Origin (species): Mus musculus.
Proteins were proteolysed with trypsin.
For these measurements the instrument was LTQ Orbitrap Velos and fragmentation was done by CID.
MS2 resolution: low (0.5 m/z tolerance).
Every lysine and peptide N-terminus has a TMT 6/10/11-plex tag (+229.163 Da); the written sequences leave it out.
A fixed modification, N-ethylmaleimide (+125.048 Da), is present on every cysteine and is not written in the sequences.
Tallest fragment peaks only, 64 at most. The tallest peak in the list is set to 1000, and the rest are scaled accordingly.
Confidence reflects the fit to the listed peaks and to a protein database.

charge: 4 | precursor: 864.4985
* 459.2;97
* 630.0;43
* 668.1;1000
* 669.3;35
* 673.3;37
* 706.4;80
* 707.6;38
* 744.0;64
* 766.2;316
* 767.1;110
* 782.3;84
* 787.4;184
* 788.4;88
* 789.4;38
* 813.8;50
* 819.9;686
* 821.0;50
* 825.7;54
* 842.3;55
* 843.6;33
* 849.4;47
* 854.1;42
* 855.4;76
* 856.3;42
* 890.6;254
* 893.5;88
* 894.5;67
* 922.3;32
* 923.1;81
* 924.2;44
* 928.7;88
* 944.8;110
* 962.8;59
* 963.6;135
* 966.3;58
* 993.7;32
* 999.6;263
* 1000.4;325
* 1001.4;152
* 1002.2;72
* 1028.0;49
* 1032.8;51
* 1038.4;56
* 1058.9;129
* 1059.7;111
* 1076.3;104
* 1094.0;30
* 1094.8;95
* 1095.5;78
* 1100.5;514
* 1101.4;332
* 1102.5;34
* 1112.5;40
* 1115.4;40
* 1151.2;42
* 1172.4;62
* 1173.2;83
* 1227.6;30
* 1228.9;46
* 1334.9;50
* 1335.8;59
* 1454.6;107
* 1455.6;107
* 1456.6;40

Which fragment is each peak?
893.5 (y5); 766.2 (y11²⁺); 944.8 (y12²⁺ +K); 668.1 (y13³⁺ +L); 1058.9 (y14²⁺ +D); 1172.4 (y16²⁺ +NI); 1228.9 (y17²⁺ +I); 819.9 (y17³⁺); 1334.9 (y19²⁺ +PD); 459.2 (b2 +ND); 673.3 (b4 +TL); 787.4 (b5 +N); 999.6 (b7 +PD); 1112.5 (b8 +I); 1454.6 (b11 +NID); 1095.5 (b8-NH3); 788.4 (b5 M+1); 1455.6 (b11 M+1)

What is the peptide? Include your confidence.
NDTLNPDINIDLKPTAVLRPYQEK
P(correct): 99%

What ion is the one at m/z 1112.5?
It is b8 at m/z 1112.5: the first 8 residues (NDTLNPDI), charge 1+.

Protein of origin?
General transcription and DNA repair factor IIH helicase/translocase subunit XPB (Ercc3, P49135), residues 300 to 323.

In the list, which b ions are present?
b2, b4, b5, b7, b8 and b11.

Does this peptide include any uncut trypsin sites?
None were missed.